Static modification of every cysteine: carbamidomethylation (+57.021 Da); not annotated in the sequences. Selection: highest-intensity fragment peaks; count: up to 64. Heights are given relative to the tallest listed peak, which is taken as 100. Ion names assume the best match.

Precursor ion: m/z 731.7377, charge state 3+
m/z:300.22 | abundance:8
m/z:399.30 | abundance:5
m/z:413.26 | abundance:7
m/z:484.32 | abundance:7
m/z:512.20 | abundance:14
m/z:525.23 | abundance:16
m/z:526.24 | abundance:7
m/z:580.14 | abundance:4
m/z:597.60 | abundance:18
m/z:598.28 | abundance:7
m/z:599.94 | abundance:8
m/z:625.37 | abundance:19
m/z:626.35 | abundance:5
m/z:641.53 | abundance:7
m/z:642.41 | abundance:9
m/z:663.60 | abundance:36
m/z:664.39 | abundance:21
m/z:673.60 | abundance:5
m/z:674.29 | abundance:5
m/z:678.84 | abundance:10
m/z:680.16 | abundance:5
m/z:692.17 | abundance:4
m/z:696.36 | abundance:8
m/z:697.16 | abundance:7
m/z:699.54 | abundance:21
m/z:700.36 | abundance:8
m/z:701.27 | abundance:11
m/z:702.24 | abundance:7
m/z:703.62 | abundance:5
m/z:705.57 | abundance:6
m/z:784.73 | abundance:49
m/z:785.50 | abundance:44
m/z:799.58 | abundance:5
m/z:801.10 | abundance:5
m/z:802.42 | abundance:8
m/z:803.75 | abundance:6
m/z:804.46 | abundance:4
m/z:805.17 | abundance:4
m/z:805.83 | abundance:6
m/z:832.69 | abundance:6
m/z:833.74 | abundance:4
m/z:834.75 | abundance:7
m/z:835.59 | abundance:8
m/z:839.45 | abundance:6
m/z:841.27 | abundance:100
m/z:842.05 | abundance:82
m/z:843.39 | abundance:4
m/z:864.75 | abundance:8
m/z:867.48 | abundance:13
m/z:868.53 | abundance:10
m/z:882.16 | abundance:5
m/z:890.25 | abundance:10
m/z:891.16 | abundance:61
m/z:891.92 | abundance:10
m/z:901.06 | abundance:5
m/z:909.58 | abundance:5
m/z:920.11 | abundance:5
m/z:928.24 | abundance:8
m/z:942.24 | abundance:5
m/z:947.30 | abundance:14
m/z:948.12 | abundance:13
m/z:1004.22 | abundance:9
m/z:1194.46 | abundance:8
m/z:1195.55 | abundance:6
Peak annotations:
| m/z | ion |
|---|---|
| 525.23 | y4 |
| 1194.46 | y9 |
| 597.60 | y9²⁺ |
| 663.60 | y10²⁺ +K[Label:2H(4)] |
| 784.73 | y12²⁺ +IE |
| 841.27 | y13²⁺ +I |
| 891.16 | y14²⁺ +V |
| 947.30 | y15²⁺ +L |
| 1004.22 | y16²⁺ +I |
| 300.22 | b3 +GEI |
| 413.26 | b4 +L |
| 512.20 | b5 +V |
| 625.37 | b6 +I |
| 867.48 | b8 +IE |
| 526.24 | y4 13C |
| 626.35 | b6 13C |
| 1195.55 | y9 13C |
Best candidate: GEILVIIEK[Label:2H(4)]PEEQWWSAR[Label:13C(6)], probability 99%
Modifications: a SILAC label on K9 and a heavy SILAC label on R18 | Error: +1.7 ppm | Explained intensity: 46% | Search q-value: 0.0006 | Protein match: Crk-like protein (CRKL, P46109) | Position in protein: 147-164 | Species: Homo sapiens | Order taken from the database: G1-E2, I7-E8, P10-W14, W15-R18

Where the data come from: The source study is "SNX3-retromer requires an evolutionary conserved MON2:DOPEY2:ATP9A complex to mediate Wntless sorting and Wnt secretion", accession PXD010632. The sample derives from Homo sapiens. The study identifies interaction partners of the retromer-associated sorting nexin SNX3 in human cells to understand how SNX3-retromer sorts the Wnt chaperone Wntless. GFP, GFP-SNX3 and GFP-SNX12 expressing RPE-1 cells were SILAC-labelled, immunoisolated with GFP traps, pooled and analysed together in one multiplexed LC-MS/MS dataset. Sample details: strain: RPE-1; material: cell lysate; extract: GFP nanotrap immunoprecipitation; silac channels: GFP (light), GFP-SNX3 (medium), GFP-SNX12 (heavy). The sample was digested using trypsin. The peptide ions were fragmented by CID; the mass spectrometer was LTQ Orbitrap Velos. Fragments were measured at unit resolution, so match them within 0.5 m/z.